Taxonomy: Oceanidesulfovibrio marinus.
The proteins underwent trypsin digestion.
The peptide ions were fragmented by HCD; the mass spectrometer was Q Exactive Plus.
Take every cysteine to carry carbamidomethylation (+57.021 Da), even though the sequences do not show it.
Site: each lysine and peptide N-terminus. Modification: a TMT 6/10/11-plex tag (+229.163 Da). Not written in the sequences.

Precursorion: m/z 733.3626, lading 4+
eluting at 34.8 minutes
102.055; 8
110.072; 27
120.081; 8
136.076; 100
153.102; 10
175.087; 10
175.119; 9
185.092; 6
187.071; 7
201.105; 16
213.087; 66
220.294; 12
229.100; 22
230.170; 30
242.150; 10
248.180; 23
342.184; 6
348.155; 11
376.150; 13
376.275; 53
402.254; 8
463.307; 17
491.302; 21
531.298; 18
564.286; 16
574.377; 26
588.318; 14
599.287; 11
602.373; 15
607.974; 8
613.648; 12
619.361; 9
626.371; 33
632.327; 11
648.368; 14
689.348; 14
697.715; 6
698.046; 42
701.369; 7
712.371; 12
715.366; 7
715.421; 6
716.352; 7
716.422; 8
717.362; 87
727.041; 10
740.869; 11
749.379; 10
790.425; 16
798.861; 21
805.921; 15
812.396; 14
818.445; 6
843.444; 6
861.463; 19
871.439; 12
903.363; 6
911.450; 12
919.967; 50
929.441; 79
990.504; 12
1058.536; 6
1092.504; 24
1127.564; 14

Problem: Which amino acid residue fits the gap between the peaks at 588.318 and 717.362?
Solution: The spacing comes out at 129.044. That corresponds to glutamate (E), residue mass 129.043.

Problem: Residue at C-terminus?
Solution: The residue is lysine (K).

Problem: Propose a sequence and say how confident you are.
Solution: {"TAEGEPDYPMIQEIHEAGNQDK": 0.99}

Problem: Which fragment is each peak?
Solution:
376.275,y1
491.302,y2
619.361,y3
790.425,y5
861.463,y6
990.504,y7
1127.564,y8
564.286,y8(2+)
749.379,y11(2+)
805.921,y12(2+)
871.439,y13(2+)
919.967,y14(2+)
613.648,y14(3+)
402.254,b2
531.298,b3
588.318,b4
717.362,b5
929.441,b7
1092.504,b8
843.444,y6-18
740.869,y11-17(2+)
911.450,y14-17(2+)
185.092,internal PD-28
187.071,internal EG
201.105,internal PM-28
213.087,internal PD
229.100,internal PM
242.150,internal IQ
342.184,internal PMI
376.150,internal PDY
599.287,internal PMIQE
712.371,internal PMIQEI
102.055,E immonium
110.072,H immonium
136.076,Y immonium
230.170,cleaved tag

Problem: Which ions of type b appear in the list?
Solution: b2, b3, b4, b5, b7 and b8.

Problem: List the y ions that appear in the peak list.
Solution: y1, y2, y3, y5, y6, y7, y8, y11, y12, y13 and y14.

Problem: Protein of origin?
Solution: SagB/ThcOx family dehydrogenase (E8L03_08870, A0ABX6NFF8), residues 268 to 289; the same sequence is also encoded elsewhere (other genes: 1).

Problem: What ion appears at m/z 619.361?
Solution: The annotation at m/z 619.361 is y3, which stands for the last 3 residues (QDK), charge 1+.